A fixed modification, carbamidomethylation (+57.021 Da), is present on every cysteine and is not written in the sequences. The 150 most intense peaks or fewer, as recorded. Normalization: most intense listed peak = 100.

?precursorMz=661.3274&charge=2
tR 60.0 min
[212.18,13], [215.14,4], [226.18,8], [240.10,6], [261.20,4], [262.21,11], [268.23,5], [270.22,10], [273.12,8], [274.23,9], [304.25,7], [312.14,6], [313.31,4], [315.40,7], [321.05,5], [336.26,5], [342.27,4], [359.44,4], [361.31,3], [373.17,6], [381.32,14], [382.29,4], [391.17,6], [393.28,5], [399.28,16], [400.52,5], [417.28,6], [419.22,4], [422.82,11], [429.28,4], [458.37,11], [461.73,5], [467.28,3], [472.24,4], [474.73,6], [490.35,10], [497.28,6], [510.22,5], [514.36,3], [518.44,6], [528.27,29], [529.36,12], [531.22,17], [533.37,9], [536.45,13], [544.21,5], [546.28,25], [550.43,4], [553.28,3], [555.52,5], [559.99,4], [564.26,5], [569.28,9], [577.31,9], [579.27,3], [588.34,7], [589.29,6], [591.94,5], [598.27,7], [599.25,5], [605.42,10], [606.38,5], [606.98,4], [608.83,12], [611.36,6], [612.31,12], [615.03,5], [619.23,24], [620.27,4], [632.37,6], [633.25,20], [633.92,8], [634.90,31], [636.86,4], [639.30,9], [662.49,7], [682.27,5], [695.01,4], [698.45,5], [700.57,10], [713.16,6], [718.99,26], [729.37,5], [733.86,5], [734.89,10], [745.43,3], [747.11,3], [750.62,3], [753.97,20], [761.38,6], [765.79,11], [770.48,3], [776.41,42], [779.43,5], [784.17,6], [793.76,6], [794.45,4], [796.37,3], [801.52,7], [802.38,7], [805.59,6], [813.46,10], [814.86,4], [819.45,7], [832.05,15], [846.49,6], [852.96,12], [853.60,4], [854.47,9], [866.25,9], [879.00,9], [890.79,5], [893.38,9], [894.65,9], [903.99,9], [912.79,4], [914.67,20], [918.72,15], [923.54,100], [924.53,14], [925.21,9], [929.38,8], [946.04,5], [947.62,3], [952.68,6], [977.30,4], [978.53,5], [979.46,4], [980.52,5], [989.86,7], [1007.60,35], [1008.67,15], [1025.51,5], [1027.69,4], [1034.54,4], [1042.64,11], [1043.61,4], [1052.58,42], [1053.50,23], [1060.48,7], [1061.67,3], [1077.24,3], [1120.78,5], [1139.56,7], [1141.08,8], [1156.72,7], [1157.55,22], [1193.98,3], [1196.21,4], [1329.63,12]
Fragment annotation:
262.21  y(2)
391.17  y(3)
605.42  y(5)
776.41  y(7)
923.54  y(8)
1052.58  y(9)
270.22  b(2)
399.28  b(3)
546.28  b(4)
1060.48  b(9)
373.17  y(3)-H2O
1034.54  y(9)-H2O
381.32  b(3)-H2O
528.27  b(4)-H2O
801.52  b(7)-NH3
1042.64  b(9)-H2O
1157.55  b(10)-H2O
606.38  y(5) iso1
924.53  y(8) iso1
1053.50  y(9) iso1
1061.67  b(9) iso1
Likeliest peptide: (fo)-LKEFGNTLEDK
Match confidence: likely
Lower-ranked matches: LK(fo)EFGNTLEDK (unlikely)
Too few site-determining ions to place the modification firmly.
Source protein: Apolipoprotein C-I (APOC1, P02654); Position in protein: 37-47; Organism: Homo sapiens

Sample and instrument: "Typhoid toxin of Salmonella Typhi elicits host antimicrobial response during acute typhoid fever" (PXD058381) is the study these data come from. Organism(s): Homo sapiens. The sample: material: blood plasma, immunodepleted of 14 abundant proteins. Proteins were proteolysed with trypsin. Data were collected with CID fragmentation on LTQ Orbitrap Elite. Low-resolution MS/MS; allow 0.5 m/z on fragment masses.